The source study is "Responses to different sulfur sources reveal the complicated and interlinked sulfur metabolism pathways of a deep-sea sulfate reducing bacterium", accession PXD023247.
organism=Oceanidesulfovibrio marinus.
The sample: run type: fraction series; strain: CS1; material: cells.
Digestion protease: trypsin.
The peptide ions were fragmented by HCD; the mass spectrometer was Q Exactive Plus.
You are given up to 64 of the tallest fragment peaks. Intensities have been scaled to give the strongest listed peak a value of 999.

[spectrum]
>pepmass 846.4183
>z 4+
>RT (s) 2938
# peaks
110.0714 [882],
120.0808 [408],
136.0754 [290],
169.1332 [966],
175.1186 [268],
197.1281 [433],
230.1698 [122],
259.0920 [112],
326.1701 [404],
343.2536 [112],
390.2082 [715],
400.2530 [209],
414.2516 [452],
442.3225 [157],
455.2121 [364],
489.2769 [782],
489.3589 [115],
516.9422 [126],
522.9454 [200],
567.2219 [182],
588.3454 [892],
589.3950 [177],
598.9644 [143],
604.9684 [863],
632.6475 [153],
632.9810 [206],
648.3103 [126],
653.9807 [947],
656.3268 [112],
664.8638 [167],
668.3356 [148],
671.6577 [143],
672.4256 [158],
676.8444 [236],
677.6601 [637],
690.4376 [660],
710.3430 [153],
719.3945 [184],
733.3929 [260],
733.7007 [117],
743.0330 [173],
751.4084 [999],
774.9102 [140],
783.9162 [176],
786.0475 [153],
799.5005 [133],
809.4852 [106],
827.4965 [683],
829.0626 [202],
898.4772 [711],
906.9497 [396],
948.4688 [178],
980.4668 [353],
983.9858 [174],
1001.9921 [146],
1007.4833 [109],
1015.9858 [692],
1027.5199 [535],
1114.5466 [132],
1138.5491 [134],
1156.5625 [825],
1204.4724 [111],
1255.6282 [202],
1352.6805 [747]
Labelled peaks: 175.12 is y1 +R; 390.21 is y3 +SQ; 489.28 is y4 +V; 588.35 is y5 +V; 751.41 is y6 +Y; 898.48 is y7 +F; 1027.52 is y8 +E; 1156.56 is y9 +E; 1255.63 is y10 +V; 1352.68 is y11 +P; 676.84 is y11++; 343.25 is b1 +(+229.16)-L; 442.32 is b2 +V; 589.40 is b3 +F; 690.44 is b4 +T; 827.50 is b5 +H; 414.25 is b5++; 664.86 is b10++; 733.39 is b11++ +H; 783.92 is b12++ +T; 522.95 is b12+++; 906.95 is b14++ +MD; 604.97 is b14+++; 980.47 is b15++ +M(+15.99); 653.98 is b15+++; 1015.99 is b16++ +A; 677.66 is b16+++; 743.03 is b18+++ +PV; 786.05 is b19+++ +E; 829.06 is b20+++ +E; 1138.55 is y9-H2O; 668.34 is y11-NH3++; 672.43 is b4-H2O; 809.49 is b5-H2O; 774.91 is b12-H2O++; 799.50 is a5; 169.13 is internal PV-CO; 197.13 is internal PV; 259.09 is internal EE; 326.17 is internal PVE; 455.21 is internal PVEE; 110.07 is imm H; 120.08 is imm F; 136.08 is imm Y; 230.17 is tag ion
Top hit: (+229.16)-LVFTHPFEAGHTMDM(+15.99)APVEEFYVVSQR
Estimated probability: 0.95
Mods: a TMT 6/10/11-plex tag on the N-terminus and oxidation on M15; Calculated mass: 3381.6365 Da; Matched intensity: 87%; From protein: DUF4198 domain-containing protein (DQK91_18590, A0A6P1ZCS2); Location: 42-68; Order not shown by the fragments: P6-G10, M13-D14, S25-Q26